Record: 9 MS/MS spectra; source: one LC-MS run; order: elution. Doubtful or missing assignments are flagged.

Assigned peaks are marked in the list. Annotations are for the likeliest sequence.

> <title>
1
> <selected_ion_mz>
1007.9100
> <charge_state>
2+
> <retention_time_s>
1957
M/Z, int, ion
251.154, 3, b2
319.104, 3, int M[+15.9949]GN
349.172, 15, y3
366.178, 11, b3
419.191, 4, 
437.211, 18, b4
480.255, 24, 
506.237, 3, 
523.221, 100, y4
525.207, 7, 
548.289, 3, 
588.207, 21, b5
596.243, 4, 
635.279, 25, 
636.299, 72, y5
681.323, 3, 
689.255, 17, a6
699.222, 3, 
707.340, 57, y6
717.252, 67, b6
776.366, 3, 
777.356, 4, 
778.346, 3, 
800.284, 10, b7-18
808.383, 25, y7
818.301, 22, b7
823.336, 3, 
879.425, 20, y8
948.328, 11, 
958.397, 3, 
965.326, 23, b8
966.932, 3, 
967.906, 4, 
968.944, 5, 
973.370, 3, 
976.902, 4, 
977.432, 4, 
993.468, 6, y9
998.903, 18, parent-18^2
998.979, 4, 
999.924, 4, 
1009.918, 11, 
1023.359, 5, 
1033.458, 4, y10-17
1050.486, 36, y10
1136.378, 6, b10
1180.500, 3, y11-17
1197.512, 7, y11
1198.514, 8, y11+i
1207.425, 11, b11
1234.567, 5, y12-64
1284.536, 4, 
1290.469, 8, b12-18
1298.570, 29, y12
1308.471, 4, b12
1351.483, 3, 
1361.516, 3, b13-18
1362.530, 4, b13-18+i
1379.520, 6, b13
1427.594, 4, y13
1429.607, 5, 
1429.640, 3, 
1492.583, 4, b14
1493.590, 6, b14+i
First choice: HLDAC[+47.9847]ETM[+15.9949]GNATAIC[+71.0371]SDK
Confidence in the match: 90%
Calculated mass: 2013.8078 Da | Order not shown by the fragments: H1-L2, S16-K18

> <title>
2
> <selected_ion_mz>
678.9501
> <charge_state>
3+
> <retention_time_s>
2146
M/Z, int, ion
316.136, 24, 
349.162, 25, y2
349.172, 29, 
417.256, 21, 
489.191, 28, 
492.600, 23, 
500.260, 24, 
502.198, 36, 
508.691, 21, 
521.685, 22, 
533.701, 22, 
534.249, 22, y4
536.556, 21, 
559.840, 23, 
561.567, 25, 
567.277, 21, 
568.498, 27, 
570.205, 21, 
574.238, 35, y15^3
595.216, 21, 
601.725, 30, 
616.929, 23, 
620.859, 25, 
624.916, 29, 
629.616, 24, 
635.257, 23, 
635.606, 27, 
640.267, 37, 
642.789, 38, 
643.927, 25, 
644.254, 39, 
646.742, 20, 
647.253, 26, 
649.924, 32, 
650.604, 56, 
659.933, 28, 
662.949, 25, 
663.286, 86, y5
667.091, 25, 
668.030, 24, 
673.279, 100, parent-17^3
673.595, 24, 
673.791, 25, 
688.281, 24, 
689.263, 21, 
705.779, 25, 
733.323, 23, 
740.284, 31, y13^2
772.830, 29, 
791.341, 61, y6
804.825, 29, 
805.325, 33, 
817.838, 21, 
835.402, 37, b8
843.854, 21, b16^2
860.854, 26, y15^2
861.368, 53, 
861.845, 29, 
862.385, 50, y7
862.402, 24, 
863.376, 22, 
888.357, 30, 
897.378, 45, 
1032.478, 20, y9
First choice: NEAIQAAHDAVAQEGQC[+71.0371]R + an iron(III) ion in place of three protons (+52.911 Da) (site open)
Confidence in the match: 90%
Source protein: Ubiquitin carboxyl-terminal hydrolase isozyme L1 (UCHL1, P09936)

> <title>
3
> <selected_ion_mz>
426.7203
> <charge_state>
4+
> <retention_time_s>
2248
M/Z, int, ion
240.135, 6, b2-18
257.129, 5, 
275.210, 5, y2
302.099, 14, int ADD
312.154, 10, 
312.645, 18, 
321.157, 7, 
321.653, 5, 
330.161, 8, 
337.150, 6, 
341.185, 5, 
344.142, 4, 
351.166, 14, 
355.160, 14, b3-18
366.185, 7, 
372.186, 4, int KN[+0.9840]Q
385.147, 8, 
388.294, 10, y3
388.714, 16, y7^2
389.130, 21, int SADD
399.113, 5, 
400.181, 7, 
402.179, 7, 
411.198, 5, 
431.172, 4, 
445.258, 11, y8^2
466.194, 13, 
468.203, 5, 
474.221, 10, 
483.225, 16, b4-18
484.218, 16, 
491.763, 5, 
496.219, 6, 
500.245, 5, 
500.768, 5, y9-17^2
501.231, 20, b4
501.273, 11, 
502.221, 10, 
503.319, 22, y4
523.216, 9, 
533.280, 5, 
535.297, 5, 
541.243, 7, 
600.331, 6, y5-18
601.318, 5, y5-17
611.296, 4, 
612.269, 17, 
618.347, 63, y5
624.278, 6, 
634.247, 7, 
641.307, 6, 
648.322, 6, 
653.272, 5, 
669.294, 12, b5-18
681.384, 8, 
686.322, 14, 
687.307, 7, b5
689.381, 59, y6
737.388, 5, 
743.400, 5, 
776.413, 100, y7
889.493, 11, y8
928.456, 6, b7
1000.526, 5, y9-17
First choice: EKN[+0.9840]QWQLSADDLKK
Confidence in the match: 70%
Could also be: EKNQ[+0.9840]WQLSADDLKK, 25%
Source protein: 2',3'-cyclic-nucleotide 3'-phosphodiesterase (CNP, P09543)

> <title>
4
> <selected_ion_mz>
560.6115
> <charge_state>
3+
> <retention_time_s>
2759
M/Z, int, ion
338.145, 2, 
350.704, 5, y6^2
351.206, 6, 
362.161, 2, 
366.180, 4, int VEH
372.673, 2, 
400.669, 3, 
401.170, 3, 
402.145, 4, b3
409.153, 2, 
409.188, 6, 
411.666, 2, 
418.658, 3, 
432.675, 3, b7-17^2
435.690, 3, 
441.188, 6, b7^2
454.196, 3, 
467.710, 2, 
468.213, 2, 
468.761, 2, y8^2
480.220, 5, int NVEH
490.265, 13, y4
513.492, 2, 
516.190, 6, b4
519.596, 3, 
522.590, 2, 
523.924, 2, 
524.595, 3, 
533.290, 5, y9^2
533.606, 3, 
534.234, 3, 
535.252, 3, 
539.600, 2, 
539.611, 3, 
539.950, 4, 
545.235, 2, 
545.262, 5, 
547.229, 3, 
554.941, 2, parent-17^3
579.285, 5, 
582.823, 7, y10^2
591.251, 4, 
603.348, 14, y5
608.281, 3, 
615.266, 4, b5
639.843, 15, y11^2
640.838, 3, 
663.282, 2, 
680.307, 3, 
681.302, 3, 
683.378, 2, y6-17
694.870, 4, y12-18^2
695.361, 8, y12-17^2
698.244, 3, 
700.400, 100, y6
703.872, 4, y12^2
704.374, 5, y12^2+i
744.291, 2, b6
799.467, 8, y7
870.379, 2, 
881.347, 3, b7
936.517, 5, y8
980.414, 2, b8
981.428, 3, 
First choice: [+27.9949]-NMQNVEHVPLSLDR
Confidence in the match: 90%
Calculated mass: 1678.8097 Da | Source protein: Proteasome subunit beta type-1 (PSMB1, P20618) | Order not shown by the fragments: N1-M2, S11-R14

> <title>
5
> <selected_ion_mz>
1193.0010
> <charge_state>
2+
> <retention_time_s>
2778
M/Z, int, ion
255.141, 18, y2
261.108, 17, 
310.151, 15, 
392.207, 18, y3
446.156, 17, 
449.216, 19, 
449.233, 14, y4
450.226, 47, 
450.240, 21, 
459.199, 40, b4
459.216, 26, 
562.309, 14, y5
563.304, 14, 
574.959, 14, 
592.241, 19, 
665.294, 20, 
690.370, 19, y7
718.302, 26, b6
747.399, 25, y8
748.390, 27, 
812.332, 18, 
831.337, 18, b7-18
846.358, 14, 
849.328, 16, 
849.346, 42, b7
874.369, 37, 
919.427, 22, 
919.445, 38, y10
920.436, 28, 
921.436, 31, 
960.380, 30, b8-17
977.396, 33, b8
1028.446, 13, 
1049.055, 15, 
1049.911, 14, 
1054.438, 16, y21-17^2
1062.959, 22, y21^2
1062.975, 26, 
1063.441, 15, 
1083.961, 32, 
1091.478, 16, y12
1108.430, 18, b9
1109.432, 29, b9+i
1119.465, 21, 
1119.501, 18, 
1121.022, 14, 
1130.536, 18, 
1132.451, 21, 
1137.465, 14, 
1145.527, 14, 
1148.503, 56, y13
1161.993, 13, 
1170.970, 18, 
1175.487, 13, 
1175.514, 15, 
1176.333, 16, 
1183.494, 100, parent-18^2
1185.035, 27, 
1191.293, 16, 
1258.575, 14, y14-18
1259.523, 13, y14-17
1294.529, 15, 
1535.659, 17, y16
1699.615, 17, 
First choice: MQAQMQMQMQGGDGDGGALGHHV at M+1
Confidence in the match: 85%
Calculated mass: 2382.9926 Da | Source protein: Septin-2 (SEPTIN2, Q15019) | Order not shown by the fragments: M1-Q2, A3-Q4, M5-Q6, G12-D13, G14-D15, G17-A18, H22-V23

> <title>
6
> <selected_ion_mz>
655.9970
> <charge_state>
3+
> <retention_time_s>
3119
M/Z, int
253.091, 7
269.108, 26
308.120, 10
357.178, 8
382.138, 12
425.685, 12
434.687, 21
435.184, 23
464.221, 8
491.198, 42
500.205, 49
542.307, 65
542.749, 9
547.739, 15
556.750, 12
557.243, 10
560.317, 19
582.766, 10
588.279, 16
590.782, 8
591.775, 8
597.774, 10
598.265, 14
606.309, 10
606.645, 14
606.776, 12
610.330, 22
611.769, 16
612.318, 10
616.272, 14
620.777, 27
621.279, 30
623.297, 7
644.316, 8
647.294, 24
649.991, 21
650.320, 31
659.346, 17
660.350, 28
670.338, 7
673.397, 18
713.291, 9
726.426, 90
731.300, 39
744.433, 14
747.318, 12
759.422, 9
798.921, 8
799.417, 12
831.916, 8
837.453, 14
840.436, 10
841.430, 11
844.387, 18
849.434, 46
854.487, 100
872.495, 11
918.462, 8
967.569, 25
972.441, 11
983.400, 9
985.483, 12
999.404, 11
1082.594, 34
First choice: none found

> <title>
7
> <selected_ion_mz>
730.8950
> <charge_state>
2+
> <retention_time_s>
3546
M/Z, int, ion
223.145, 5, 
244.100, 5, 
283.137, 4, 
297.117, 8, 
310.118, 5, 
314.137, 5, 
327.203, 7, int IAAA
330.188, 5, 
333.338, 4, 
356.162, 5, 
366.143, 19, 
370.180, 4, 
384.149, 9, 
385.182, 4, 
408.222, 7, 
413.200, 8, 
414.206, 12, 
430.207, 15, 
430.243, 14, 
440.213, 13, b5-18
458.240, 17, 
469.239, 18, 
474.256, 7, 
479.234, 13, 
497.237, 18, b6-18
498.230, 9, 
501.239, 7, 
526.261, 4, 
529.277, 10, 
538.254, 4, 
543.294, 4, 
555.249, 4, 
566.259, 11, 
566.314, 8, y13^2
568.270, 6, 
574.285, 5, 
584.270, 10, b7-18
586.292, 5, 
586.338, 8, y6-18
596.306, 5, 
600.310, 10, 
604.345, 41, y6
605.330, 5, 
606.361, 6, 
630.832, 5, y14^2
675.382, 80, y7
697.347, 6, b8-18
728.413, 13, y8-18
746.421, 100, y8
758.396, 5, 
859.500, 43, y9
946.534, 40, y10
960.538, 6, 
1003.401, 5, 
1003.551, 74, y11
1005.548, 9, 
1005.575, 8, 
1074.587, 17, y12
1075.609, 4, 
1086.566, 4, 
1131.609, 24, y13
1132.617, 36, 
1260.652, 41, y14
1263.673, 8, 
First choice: TVEGAGSIAAAT[-18.0106]GFVK
Confidence in the match: 85%
Calculated mass: 1459.7671 Da | Source protein: Alpha-synuclein (SNCA, P37840) | Order not shown by the fragments: T1-V2, A11-K16

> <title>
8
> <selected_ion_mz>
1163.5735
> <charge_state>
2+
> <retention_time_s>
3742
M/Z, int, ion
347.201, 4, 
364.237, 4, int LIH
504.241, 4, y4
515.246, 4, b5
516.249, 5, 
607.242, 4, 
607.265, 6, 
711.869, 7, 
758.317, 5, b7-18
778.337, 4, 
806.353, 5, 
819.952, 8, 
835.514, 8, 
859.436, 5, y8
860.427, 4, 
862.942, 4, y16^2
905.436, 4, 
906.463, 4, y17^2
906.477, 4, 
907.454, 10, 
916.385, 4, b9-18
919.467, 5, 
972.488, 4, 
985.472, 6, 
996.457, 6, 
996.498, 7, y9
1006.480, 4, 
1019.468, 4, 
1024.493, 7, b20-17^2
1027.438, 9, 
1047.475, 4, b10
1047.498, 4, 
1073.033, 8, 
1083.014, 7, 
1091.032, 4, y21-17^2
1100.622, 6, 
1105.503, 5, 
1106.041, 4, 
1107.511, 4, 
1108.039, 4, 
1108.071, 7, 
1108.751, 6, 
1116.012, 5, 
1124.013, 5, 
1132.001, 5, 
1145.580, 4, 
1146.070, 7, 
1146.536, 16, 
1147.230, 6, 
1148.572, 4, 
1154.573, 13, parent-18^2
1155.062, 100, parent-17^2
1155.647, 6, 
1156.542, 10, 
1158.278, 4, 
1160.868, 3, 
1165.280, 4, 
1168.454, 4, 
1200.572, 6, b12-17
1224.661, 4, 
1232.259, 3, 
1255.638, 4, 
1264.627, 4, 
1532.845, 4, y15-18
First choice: QTIGN[+0.9840]SC[+71.0371]GTIGLIHAVANNQDK
Confidence in the match: 55%
Could also be: Q[+0.9840]TIGNSC[+71.0371]GTIGLIHAVANNQDK, 10%

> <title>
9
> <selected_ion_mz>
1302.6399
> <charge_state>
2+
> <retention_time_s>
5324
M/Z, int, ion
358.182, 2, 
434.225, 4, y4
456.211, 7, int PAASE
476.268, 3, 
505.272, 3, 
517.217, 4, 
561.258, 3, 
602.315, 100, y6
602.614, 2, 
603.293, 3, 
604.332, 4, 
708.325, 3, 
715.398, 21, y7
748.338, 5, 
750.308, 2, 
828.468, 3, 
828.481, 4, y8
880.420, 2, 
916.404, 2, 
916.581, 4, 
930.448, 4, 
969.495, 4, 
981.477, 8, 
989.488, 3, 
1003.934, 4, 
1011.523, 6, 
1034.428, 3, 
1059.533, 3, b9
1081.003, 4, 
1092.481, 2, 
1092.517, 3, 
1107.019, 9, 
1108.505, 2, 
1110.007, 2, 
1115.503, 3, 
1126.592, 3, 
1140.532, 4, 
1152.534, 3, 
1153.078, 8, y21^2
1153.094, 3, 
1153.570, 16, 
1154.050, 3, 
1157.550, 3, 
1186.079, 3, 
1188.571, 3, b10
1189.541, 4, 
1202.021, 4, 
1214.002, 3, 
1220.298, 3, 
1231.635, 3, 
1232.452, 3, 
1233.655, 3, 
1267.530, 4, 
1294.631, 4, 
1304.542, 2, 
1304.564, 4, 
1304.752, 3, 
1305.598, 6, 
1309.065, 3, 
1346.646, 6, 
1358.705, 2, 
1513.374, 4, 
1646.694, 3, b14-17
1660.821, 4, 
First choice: AK[+100.0160]PYEGSILEADC[+71.0371]DILIPAASEK
Confidence in the match: 40%

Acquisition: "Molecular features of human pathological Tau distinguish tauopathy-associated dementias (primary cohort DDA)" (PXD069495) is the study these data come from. In terms of species, the sample is from Homo sapiens. Sample conditions: material: cerebral cortex; clinical group: chronic traumatic encephalopathy; extract: sarkosyl-insoluble fraction. Protease used: trypsin. Run on timsTOF Pro.